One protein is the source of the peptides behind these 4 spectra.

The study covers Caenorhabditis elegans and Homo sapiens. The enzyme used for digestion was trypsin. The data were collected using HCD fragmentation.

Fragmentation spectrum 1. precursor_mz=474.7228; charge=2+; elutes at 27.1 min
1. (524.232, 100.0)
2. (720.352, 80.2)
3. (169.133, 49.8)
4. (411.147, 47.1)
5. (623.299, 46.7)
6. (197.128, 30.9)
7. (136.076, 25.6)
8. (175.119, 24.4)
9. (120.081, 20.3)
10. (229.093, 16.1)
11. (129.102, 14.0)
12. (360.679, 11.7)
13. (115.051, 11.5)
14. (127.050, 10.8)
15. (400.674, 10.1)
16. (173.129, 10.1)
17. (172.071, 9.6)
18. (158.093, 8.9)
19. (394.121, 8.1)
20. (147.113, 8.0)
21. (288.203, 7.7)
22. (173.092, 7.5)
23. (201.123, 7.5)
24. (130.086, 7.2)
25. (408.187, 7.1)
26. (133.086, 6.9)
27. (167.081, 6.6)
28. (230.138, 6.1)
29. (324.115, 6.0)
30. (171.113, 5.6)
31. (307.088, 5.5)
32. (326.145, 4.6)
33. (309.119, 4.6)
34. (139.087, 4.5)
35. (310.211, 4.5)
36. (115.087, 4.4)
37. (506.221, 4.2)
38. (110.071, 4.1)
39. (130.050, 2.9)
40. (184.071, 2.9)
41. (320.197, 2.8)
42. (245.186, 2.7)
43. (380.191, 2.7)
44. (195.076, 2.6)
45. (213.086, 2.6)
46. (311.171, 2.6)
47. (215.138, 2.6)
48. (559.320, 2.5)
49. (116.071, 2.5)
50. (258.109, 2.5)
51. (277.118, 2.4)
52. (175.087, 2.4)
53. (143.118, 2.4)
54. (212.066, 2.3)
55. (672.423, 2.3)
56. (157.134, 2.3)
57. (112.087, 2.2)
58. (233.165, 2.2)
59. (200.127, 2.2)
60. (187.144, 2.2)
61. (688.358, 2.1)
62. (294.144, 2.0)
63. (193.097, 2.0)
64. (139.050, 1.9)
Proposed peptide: GGNPVISC[+45.9877]R - very strong
Peak assignments:
* 112.087 = imm. R-NH3
* 115.051 = b2
* 158.093 = y1-NH3
* 169.133 = int. PV-CO
* 172.071 = int. GN
* 173.129 = int. IS-CO
* 175.119 = y1
* 197.128 = int. PV
* 201.123 = int. IS
* 212.066 = b3-NH3
* 229.093 = b3
* 307.088 = y2-NH3
* 309.119 = b4-NH3
* 310.211 = int. PVI
* 311.171 = int. NPV
* 324.115 = y2
* 326.145 = b4
* 360.679 = y6^2
* 394.121 = y3-NH3
* 408.187 = b5-NH3
* 411.147 = y3
* 506.221 = y4-H2O
* 524.232 = y4
* 623.299 = y5
* 720.352 = y6

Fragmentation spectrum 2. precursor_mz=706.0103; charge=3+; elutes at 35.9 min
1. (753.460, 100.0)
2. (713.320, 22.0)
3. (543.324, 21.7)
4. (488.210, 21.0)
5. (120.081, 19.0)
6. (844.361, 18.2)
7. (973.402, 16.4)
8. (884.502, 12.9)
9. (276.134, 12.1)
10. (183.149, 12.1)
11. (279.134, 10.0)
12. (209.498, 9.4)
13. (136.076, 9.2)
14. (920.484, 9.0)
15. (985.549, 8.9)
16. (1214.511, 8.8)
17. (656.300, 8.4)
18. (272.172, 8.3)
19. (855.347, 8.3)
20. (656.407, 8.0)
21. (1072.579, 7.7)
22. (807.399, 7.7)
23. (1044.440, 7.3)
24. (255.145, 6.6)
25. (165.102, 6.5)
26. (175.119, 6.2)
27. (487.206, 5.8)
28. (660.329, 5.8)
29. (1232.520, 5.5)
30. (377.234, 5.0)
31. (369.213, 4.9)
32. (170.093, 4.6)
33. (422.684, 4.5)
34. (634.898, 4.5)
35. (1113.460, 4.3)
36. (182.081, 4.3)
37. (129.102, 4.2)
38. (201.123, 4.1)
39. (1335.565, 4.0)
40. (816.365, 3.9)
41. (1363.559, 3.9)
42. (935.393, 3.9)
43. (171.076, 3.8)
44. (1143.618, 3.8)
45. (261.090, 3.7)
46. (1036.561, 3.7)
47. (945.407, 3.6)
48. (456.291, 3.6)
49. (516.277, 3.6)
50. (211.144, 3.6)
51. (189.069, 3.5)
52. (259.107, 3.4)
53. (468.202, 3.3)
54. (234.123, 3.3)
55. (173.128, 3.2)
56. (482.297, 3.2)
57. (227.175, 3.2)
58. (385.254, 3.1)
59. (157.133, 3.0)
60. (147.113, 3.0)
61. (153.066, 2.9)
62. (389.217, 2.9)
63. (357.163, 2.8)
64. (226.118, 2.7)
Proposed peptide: SREDPAGMEASTMPISALPR - very strong
Peak assignments:
* 173.128 = int. IS-CO
* 175.119 = y1
* 183.149 = int. PI-CO
* 189.069 = int. GM
* 201.123 = int. IS
* 211.144 = int. PI
* 226.118 = int. PAG
* 255.145 = y2-NH3
* 261.090 = int. ME
* 272.172 = y2
* 357.163 = b7^2
* 369.213 = int. PISA
* 377.234 = y7^2
* 385.254 = y3
* 422.684 = b8^2
* 456.291 = y4
* 482.297 = int. PISAL
* 487.206 = b9^2
* 488.210 = b4
* 543.324 = y5
* 656.300 = b6
* 656.407 = y6
* 713.320 = b7
* 753.460 = y7
* 816.365 = a8
* 844.361 = b8
* 884.502 = y8
* 945.407 = a9
* 973.402 = b9
* 985.549 = y9
* 1044.440 = b10
* 1072.579 = y10
* 1113.460 = b11-H2O
* 1143.618 = y11
* 1214.511 = b12-H2O
* 1232.520 = b12
* 1335.565 = a13
* 1363.559 = b13

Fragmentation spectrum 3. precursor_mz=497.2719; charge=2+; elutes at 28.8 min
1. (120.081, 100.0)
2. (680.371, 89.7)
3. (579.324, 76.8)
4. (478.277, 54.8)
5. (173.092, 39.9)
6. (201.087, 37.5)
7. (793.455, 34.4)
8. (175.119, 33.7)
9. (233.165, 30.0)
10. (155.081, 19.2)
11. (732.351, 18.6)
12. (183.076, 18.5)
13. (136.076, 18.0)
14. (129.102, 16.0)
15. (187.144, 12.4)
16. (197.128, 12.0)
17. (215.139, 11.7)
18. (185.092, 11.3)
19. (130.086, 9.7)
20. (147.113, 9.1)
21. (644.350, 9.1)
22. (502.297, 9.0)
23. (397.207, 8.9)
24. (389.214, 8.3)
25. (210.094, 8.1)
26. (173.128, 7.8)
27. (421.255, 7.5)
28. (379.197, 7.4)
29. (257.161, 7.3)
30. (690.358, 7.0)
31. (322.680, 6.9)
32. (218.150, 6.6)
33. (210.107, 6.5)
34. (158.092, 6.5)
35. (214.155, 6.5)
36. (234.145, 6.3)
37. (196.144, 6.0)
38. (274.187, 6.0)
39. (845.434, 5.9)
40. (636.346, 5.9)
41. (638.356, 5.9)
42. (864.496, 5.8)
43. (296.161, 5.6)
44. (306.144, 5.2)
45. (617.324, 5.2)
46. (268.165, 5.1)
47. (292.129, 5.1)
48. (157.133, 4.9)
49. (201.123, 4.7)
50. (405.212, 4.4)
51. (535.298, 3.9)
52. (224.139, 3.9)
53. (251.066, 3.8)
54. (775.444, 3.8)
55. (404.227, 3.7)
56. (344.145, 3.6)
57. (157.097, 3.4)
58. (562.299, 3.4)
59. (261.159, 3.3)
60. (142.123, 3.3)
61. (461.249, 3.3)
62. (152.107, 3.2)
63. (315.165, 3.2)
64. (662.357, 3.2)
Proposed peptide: EALTTGFVR - very strong
Peak assignments:
* 120.081 = imm. F
* 158.092 = y1-NH3
* 173.092 = a2
* 175.119 = y1
* 183.076 = b2-H2O
* 187.144 = int. LT-CO
* 197.128 = int. LT-H2O
* 201.087 = b2
* 215.139 = int. LT
* 257.161 = y2-NH3
* 274.187 = y2
* 296.161 = b3-H2O
* 306.144 = int. TGF
* 397.207 = b4-H2O
* 404.227 = y3-NH3
* 405.212 = int. TGFV
* 421.255 = y3
* 461.249 = y4-NH3
* 478.277 = y4
* 562.299 = y5-NH3
* 579.324 = y5
* 662.357 = y6-H2O
* 680.371 = y6
* 775.444 = y7-H2O
* 793.455 = y7
* 864.496 = y8

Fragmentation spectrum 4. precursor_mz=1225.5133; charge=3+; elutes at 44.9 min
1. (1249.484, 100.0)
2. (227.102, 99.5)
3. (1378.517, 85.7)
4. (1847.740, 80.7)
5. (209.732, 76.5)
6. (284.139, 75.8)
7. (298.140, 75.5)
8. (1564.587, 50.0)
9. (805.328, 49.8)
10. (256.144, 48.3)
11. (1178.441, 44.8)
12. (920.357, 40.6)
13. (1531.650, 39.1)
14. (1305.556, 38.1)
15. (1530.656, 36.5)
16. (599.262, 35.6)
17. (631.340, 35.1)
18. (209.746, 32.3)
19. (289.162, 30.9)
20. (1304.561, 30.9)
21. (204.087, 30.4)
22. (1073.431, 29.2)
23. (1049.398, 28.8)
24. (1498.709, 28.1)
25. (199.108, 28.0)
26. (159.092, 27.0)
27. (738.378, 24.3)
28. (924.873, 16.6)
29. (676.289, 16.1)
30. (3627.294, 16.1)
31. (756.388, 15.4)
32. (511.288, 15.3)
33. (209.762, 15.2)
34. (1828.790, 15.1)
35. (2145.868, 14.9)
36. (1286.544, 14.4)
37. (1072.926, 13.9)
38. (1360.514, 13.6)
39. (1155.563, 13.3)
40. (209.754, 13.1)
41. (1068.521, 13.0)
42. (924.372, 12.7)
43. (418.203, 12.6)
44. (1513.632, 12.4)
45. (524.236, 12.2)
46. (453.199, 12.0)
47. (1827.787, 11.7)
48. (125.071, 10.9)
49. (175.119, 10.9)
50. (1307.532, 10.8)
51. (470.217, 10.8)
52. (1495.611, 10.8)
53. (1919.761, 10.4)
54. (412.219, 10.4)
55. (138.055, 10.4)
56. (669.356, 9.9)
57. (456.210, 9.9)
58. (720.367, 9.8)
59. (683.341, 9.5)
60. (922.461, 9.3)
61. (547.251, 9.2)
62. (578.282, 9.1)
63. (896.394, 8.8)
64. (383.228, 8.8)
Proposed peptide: VPSVQGTSPSQSC[+45.9877]PEPEAPWWEAEEDEEEENR - very strong
Peak assignments:
* 159.092 = imm. W
* 175.119 = y1
* 199.108 = int. PE-CO
* 227.102 = int. PE
* 256.144 = int. PW-CO
* 284.139 = int. PW
* 289.162 = y2
* 298.140 = int. PEA
* 383.228 = b4
* 412.219 = int. PSVQ
* 418.203 = y3
* 453.199 = int. PEPE
* 470.217 = int. PWW
* 511.288 = b5
* 524.236 = int. PEPEA
* 547.251 = y4
* 599.262 = int. PWWE
* 669.356 = b7
* 676.289 = y5
* 738.378 = b8-H2O
* 756.388 = b8
* 805.328 = y6
* 920.357 = y7
* 922.461 = b10-H2O
* 924.372 = y14^2
* 924.873 = y14^2 M+1
* 1049.398 = y8
* 1068.521 = b11
* 1072.926 = y17^2
* 1073.431 = y17^2 M+1
* 1155.563 = b12
* 1178.441 = y9
* 1249.484 = y10
* 1286.544 = b13-H2O
* 1304.561 = b13
* 1305.556 = b13 M+1
* 1360.514 = y11-H2O
* 1378.517 = y11
* 1513.632 = b15-NH3
* 1530.656 = b15
* 1531.650 = b15 M+1
* 1564.587 = y12
* 1827.787 = b18
* 1828.790 = b18 M+1
* 1847.740 = y14

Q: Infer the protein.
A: SH2 domain-containing protein 3A (SH2D3A, Q9BRG2, Homo sapiens).

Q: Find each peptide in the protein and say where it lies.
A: GGNPVISCR (44-52), SREDPAGMEASTMPISALPR (158-177), VPSVQGTSPSQSCPEPEAPWWEAEEDEEEENR (238-269), EALTTGFVR (533-541).

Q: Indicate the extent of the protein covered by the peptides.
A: The coverage comes to 70 of 576 residues, or 12%.